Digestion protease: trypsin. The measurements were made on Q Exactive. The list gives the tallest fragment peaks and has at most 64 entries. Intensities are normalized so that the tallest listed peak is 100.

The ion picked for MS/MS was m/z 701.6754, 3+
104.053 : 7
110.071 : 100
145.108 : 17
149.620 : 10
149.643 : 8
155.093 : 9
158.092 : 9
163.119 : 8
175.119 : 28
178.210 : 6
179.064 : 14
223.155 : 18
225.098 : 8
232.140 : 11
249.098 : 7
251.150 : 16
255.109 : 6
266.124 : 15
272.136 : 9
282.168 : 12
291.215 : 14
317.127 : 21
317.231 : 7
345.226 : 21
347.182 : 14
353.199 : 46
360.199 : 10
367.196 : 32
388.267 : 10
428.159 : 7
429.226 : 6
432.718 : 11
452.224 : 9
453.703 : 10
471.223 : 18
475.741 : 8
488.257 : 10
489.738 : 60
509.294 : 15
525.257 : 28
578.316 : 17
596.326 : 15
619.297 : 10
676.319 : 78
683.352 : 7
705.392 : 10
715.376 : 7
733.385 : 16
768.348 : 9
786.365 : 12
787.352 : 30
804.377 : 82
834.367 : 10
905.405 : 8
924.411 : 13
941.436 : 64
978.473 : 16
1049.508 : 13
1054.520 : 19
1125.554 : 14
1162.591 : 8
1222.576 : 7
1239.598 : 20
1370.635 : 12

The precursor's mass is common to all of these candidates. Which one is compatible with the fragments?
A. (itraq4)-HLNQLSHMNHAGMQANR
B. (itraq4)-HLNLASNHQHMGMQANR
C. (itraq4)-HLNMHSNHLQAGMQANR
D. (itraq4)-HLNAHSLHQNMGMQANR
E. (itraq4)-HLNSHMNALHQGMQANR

Candidate E. Ion matches (b and y): 7 for A, 7 for B, 12 for C, 7 for D and 23 for E.

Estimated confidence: firm
Peak identities: M immonium = 104.053, H immonium = 110.071, cleaved tag = 145.108, y1-17 = 158.092, y1 = 175.119, internal LH-28 = 223.155, internal SH = 225.098, internal LH = 251.150, internal HQ = 266.124, y2-17 = 272.136, b1 = 282.168, internal MNA = 317.127, y3 = 360.199, b5^2 = 367.196, b6^2 = 432.718, internal LNSH = 452.224, y8^2 = 471.223, y4 = 488.257, b7^2 = 489.738, b3 = 509.294, b8^2 = 525.257, b4-18 = 578.316, b4 = 596.326, y5 = 619.297, y6 = 676.319, a5 = 705.392, b5-18 = 715.376, b5 = 733.385, y7-17 = 787.352, y7 = 804.377, y8-17 = 924.411, y8 = 941.436, b7 = 978.473, b8 = 1049.508, y9 = 1054.520, y10 = 1125.554, b9 = 1162.591, y11-17 = 1222.576, y11 = 1239.598, y12 = 1370.635